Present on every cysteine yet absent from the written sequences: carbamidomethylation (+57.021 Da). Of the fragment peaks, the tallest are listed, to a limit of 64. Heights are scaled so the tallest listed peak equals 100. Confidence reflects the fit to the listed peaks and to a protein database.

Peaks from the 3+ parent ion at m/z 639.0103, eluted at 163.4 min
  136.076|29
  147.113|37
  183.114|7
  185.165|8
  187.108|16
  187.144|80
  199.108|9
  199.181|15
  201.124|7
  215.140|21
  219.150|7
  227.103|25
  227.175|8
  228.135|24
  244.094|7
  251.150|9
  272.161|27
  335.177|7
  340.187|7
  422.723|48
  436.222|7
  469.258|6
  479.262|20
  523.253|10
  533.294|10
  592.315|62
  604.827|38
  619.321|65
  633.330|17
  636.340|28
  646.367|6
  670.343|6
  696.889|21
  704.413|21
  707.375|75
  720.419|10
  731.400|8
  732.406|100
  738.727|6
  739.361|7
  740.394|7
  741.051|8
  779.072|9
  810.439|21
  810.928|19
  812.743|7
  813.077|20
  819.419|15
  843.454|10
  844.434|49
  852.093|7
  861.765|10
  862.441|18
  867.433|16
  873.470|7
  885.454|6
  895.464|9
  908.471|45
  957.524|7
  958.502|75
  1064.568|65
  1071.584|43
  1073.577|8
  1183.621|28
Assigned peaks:
ion	m/z
y1 +K	147.11
y3 +GM	335.18
y4 +T	436.22
y5 +S	523.25
y6 +L	636.34
y7 +A	707.38
y8 +H	844.43
y8(2+)	422.72
y9 +L	957.52
y9(2+)	479.26
y11 +PE	1183.62
y11(2+)	592.32
b5	619.32
b6 +L	732.41
b8 +PE	958.50
b9 +L	1071.58
b10(2+) +H	604.83
b12(2+) +AL	696.89
b13(2+) +S	740.39
b13-18(2+)	731.40
b15-18(2+)	810.44
b15-17(2+)	810.93
a6	704.41
precursor-17(3+)	633.33
int SL-18	183.11
int PE-28	199.11
int LL-28	199.18
int SL	201.12
int PE	227.10
int LL	227.18
int LH	251.15
int ALS	272.16
int LPE	340.19
Likeliest peptide: RDFSLLPELHALSTGMK
How sure: very strong
Chemical formula: C85H139N23O25S
Precursor mass error: +3.0 ppm
Intensity explained: 65%
Backbone bonds with an ion: 10 of 16
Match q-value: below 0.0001
Precursor neutral mass: 1914.009 Da
Stretches of unproven order: R1-L5, P7-E8, G15-M16

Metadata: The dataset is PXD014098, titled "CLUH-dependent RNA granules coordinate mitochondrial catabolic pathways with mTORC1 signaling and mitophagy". The sample was prepared from Mus musculus. Sample conditions: material: primary hepatocytes; genotype: liver-specific Cluh knockout. Protease: trypsin. Mass spectrometer: Q Exactive. Fragmentation method: HCD.